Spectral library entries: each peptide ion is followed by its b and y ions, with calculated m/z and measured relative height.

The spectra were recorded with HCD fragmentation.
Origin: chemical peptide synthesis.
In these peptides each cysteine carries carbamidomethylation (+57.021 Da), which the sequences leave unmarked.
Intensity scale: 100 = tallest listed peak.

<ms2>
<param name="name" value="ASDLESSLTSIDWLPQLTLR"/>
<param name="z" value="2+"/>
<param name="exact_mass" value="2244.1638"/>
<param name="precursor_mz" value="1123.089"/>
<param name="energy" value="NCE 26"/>
<masses>175.1190 274.1034 288.2030 387.1874 389.2507 502.3347 516.2300 603.2620 630.3933 690.2941 727.4461 803.3781 840.5302 904.4258 991.4578 1026.6095 1141.6365 1219.5688 1254.7205 1341.7526 1405.6482 1442.8002 1518.7322 1555.8843 1642.9163 1729.9484</masses>
<heights>4 5 2 4 8 5 7 4 2 6 100 7 22 7 4 19 41 4 15 24 5 27 4 7 5 6</heights>
<annotation>"y1" "b3" "y2" "b4" "y3" "y4" "b5" "b6" "y5" "b7" "y6" "b8" "y7" "b9" "b10" "y8" "y9" "b12" "y10" "y11" "b13" "y12" "b14" "y13" "y14" "y15"</annotation>
</ms2>

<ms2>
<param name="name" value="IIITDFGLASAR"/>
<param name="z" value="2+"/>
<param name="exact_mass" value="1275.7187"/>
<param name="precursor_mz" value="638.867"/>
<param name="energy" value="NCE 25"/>
<masses>175.1190 227.1754 246.1561 333.1881 340.2595 361.2032 404.2252 418.7167 441.3072 469.2405 517.3093 525.7825 556.3341 574.3307 582.3246 703.4025 721.3992 760.4240 836.4261 873.5081 937.4738 944.5452 1031.5771 1050.5579 1163.6418</masses>
<heights>2 89 2 7 15 1 11 1 6 2 4 20 5 24 3 2 24 2 32 1 75 1 1 100 4</heights>
<annotation>"y1" "b2" "y2" "y3" "b3" "y7 2+" "y4" "y8 2+" "b4" "y9 2+" "y5" "y10 2+" "b5" "y6" "y11 2+" "b6" "y7" "b7" "y8" "b8" "y9" "b9" "b10" "y10" "y11"</annotation>
</ms2>

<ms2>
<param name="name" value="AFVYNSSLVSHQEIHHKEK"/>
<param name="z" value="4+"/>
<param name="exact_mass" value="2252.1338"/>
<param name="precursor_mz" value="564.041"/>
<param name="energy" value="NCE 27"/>
<masses>147.1128 219.1128 276.1554 318.1812 339.6877 396.2298 404.2504 524.6145 524.7803 541.3093 553.6251 591.6395 593.3098 595.2875 636.8258 645.9939 667.3304 678.3682 679.0167 686.3600 728.0395 742.9020 786.4181 829.9341 886.9556 968.4872 1048.5535</masses>
<heights>7 62 2 13 2 3 2 5 2 5 7 19 6 2 21 66 2 7 42 29 3 22 31 63 100 27 2</heights>
<annotation>"y1" "b2" "y2" "b3" "y5 2+" "y6 2+" "y3" "y13 3+" "y8 2+" "y4" "y14 3+" "y15 3+" "y9 2+" "b5" "y10 2+" "y16 3+" "b12 2+" "y5" "y17 3+" "y11 2+" "y18 3+" "y12 2+" "y13 2+" "y14 2+" "y15 2+" "y16 2+" "y8"</annotation>
</ms2>

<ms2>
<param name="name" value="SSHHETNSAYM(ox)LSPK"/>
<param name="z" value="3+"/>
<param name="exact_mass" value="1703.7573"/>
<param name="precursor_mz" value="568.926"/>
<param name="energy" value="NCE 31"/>
<masses>147.1128 175.0713 225.0982 244.1656 312.1302 331.1976 340.1433 377.6938 397.1648 440.6808 444.2816 449.1891 476.1994 557.7311 578.2318 591.3171 631.2488 679.2794 754.3804 765.8539 793.3223 825.4175 880.3544 912.4495 951.3915 1026.4924</masses>
<heights>8 3 4 54 8 29 19 27 36 72 23 10 30 17 21 46 18 14 100 9 15 43 11 26 18 9</heights>
<annotation>"y1" "b2" "b4 2+" "y2" "b3" "y3" "b6 2+" "y6 2+" "b7 2+" "b8 2+" "y4" "b4" "b9 2+" "b10 2+" "b5" "y5" "b11 2+" "b6" "y6" "y13 2+" "b7" "y7" "b8" "y8" "b9" "y9"</annotation>
</ms2>

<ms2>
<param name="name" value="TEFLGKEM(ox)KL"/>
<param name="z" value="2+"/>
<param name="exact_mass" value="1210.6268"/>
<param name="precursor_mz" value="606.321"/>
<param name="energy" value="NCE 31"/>
<masses>231.0975 260.1969 378.1660 407.2323 417.7413 491.2755 536.2748 555.7968 664.3698 721.3913 805.4091 834.4753 952.4445 981.5438</masses>
<heights>100 10 50 9 7 31 7 4 4 59 5 34 4 44</heights>
<annotation>"b2" "y2" "b3" "y3" "y7 2+" "y8 2+" "y4" "y9 2+" "y5" "y6" "b7" "y7" "b8" "y8"</annotation>
</ms2>

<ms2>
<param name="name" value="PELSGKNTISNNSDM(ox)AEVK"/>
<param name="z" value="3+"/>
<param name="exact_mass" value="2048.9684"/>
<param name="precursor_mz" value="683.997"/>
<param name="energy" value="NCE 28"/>
<masses>147.1128 227.1026 246.1812 340.1867 375.2238 414.2165 427.2187 446.2609 470.7585 514.2745 555.7402 571.2960 593.2963 612.3351 628.3175 708.3232 729.3470 795.3553 812.3858 827.4258 838.3832 855.9018 902.9045 909.3982 912.4438 940.5098 952.4387 976.9651 1023.4412 1027.5419 1110.4731 1223.5573</masses>
<heights>18 91 21 21 3 23 9 4 14 3 4 8 12 3 8 14 3 33 15 13 22 43 8 27 100 14 3 30 20 8 59 3</heights>
<annotation>"y1" "b2" "y2" "b3" "y3" "b8 2+" "b4" "y4" "b9 2+" "b10 2+" "y10 2+" "b11 2+" "y5" "b6" "b12 2+" "y6" "b14 2+" "y7" "y15 2+" "b8" "b16 2+" "y16 2+" "b17 2+" "y8" "y17 2+" "b9" "b18 2+" "y18 2+" "y9" "b10" "y10" "y11"</annotation>
</ms2>

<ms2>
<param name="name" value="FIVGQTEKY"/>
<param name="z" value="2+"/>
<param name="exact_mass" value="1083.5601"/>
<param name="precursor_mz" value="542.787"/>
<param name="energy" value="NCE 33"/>
<masses>182.0812 261.1598 310.1761 334.6661 360.2282 412.7111 439.2187 540.2664 668.3250 725.3464 824.4149 937.4989</masses>
<heights>4 48 21 1 2 2 6 13 4 45 100 8</heights>
<annotation>"y1" "b2" "y2" "y5 2+" "b3" "y7 2+" "y3" "y4" "y5" "y6" "y7" "y8"</annotation>
</ms2>

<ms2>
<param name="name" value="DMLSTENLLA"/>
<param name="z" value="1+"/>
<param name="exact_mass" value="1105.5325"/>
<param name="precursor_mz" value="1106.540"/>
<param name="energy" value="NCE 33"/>
<masses>203.1390 247.0747 360.1588 447.1908 548.2385 677.2811 791.3240 904.4081 1017.4921</masses>
<heights>6 100 100 36 5 18 30 84 3</heights>
<annotation>"y2" "b2" "b3" "b4" "b5" "b6" "b7" "b8" "b9"</annotation>
</ms2>

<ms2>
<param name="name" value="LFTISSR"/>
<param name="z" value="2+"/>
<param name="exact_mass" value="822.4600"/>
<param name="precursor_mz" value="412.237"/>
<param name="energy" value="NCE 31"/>
<masses>175.1190 231.6372 261.1598 262.1510 349.1830 362.2074 462.2671 563.3148 710.3832</masses>
<heights>5 1 12 2 18 2 19 100 24</heights>
<annotation>"y1" "y4 2+" "b2" "y2" "y3" "b3" "y4" "y5" "y6"</annotation>
</ms2>

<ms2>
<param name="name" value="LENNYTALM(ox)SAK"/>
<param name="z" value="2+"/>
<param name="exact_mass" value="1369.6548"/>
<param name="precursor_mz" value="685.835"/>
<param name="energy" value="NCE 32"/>
<masses>147.1128 218.1499 243.1339 305.1819 357.1768 452.2173 471.2198 565.3014 634.2831 636.3385 737.3862 900.4495 1014.4924 1128.5354 1257.5780</masses>
<heights>17 7 69 22 14 36 11 30 14 54 100 49 24 34 8</heights>
<annotation>"y1" "y2" "b2" "y3" "b3" "y4" "b4" "y5" "b5" "y6" "y7" "y8" "y9" "y10" "y11"</annotation>
</ms2>